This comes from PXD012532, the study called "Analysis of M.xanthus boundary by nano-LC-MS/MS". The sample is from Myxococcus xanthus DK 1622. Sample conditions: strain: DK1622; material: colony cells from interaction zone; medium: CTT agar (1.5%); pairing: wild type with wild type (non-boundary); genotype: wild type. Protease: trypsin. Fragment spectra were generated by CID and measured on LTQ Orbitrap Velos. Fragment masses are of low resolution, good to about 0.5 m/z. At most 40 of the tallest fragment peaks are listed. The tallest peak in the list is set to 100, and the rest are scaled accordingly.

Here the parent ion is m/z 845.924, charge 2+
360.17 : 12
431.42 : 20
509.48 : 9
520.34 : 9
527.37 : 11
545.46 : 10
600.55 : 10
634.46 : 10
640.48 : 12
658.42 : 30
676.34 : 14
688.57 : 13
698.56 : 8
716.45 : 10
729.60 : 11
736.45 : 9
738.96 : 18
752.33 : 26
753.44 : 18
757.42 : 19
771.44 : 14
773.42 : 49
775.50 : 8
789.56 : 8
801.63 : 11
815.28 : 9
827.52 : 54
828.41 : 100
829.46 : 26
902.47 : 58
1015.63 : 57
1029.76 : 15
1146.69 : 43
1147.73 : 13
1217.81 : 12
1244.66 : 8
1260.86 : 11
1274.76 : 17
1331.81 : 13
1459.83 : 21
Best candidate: ITTTGAMLEDNLAQGR
P(correct): 0.99
Theoretical neutral mass: 1689.8356 Da; Matched intensity: 55%; Cleavages seen: 11 of 15; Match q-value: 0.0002; Organism: Myxococcus xanthus
Labelled peaks:
360.17  y3
431.42  y4
527.37  b6-H2O or y5-NH3
545.46  b6
600.55  y11-H2O^2+
640.48  y6-H2O
658.42  y6 or b7-H2O
676.34  b7
688.57  y13^2+
738.96  y14^2+
771.44  b8-H2O
773.42  y7
789.56  b8
902.47  y8
1015.63  y9
1146.69  y10
1217.81  y11
1260.86  b12
1274.76  y12
1331.81  b13
1459.83  b14